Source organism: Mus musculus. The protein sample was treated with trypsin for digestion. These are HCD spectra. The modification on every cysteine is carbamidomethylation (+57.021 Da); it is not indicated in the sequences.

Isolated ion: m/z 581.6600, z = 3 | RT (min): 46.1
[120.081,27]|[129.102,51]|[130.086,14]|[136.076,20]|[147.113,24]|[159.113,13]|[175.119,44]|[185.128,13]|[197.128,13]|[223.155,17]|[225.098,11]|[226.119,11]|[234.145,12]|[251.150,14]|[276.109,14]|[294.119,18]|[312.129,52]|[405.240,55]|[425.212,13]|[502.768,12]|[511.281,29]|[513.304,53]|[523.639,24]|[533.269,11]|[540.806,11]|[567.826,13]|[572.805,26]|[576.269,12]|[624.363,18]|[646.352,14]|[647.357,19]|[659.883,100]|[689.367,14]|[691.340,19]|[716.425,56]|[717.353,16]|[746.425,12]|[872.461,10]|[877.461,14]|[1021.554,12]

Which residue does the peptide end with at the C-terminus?
R, arginine.

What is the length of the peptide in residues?
Residue count: 15.

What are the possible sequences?
SSHIALIPDVEHIRR
Estimated probability: 0.99

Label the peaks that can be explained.
175.12 -> y1, 405.24 -> y6^2+, 1021.55 -> y8, 511.28 -> y8^2+, 567.83 -> y9^2+, 624.36 -> y10^2+, 659.88 -> y11^2+, 716.43 -> y12^2+, 523.64 -> y13^3+, 312.13 -> b3, 425.21 -> b4, 502.77 -> y8-NH3^2+, 294.12 -> b3-H2O, 572.81 -> b11-H2O^2+, 185.13 -> internal-IA, 223.16 -> internal-HI-CO, 225.10 -> internal-SH, 251.15 -> internal-HI, 691.34 -> internal-PDVEHI